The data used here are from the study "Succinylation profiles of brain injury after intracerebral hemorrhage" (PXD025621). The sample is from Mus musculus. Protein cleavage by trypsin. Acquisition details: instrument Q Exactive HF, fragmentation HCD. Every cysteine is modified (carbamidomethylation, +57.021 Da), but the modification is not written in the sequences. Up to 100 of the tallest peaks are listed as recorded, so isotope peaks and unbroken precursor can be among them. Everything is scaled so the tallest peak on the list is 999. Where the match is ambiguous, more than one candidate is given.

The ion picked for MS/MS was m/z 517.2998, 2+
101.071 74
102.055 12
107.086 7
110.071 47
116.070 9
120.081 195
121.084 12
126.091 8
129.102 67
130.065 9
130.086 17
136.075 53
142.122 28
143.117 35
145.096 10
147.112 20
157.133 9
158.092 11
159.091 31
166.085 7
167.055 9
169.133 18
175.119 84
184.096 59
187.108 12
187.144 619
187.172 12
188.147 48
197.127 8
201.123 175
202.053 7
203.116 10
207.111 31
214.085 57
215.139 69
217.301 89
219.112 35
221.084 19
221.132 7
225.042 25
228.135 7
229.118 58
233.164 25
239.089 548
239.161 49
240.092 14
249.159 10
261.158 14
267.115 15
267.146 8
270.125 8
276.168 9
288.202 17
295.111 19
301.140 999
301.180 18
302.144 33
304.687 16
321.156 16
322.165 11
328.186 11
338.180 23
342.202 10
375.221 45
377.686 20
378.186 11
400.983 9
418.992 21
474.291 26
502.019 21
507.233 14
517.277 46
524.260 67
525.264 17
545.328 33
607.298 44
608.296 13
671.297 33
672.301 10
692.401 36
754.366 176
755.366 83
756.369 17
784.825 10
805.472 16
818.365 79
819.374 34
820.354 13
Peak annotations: y1+ +K (147.112); y2+ +K[+100.0160] (375.221); y3+ +V (474.291); y4+ +A (545.328); y5+ +F (692.401); y6+ +I (805.472); b2+ +DI (229.118); b3+ +I (342.202); y1-H2O+ (129.102); y1-NH3+ (130.086); a2+ (201.123); imm F (120.081); imm F iso1 (121.084)
Ranked matches: {"DIIFAVK[+100.0160]K": "90%"}
Mods: succinylation on K7 | Elemental formula: C49H80N10O14 | Calculated mass: 1032.5855 Da | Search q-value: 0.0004 | Protein match: Pyruvate dehydrogenase E1 component subunit beta, mitochondrial (Pdhb, Q9D051) | Position in protein: 348-355 | Residues the ladder does not order: D1-I2